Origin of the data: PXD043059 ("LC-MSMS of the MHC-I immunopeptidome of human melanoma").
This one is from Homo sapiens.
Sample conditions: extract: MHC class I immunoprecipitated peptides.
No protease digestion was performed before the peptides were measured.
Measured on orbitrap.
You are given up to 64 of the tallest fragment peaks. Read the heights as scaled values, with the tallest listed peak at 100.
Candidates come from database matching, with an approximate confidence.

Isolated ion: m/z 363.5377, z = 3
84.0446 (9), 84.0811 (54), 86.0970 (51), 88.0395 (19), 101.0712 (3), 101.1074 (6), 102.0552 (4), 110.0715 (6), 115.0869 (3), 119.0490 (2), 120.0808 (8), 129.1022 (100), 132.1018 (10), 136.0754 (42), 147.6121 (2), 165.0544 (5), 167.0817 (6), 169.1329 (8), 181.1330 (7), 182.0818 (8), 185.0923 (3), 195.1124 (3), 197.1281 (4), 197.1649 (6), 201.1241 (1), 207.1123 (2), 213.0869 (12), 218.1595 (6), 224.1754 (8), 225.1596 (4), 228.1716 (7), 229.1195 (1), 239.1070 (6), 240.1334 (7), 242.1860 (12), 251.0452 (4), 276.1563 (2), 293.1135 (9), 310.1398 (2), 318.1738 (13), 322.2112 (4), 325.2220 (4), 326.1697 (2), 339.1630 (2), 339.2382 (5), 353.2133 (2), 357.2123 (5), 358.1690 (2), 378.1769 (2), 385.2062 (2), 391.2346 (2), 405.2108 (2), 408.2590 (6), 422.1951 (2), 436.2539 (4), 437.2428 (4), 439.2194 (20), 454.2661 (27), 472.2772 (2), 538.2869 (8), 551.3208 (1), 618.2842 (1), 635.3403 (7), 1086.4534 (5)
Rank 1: KLPDPVKEY 99%
Chemical formula: C51H81N11O15
Theoretical neutral mass: 1087.5914 Da
Precursor mass error: -0.1 ppm
Intensity explained: 62%
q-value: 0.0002
Protein's organism: Homo sapiens
Measured neutral mass: 1087.591 Da
Residues the ladder does not order: K1-L2, K7-E8
Fragment assignments:
mz,ion
84.0446,E-H2O immonium
84.0811,K-NH3 immonium
86.0970,L/I immonium
88.0395,D immonium
101.1074,a1
102.0552,E immonium
136.0754,Y immonium
169.1329,internal PV-CO
182.0818,y1
185.0923,internal PD-CO
197.1281,internal PV
213.0869,internal PD
224.1754,b2-H2O
225.1596,b2-NH3
228.1716,internal VK
242.1860,b2
293.1135,y2-H2O
310.1398,internal PDP
318.1738,y5++
322.2112,b3-NH3
325.2220,internal PVK
326.1697,internal LPD
339.2382,b3
357.2123,internal VKE
422.1951,y3-NH3
436.2539,b4-H2O
437.2428,b4-NH3
439.2194,y3
454.2661,b4
538.2869,y4
551.3208,b5
635.3403,y5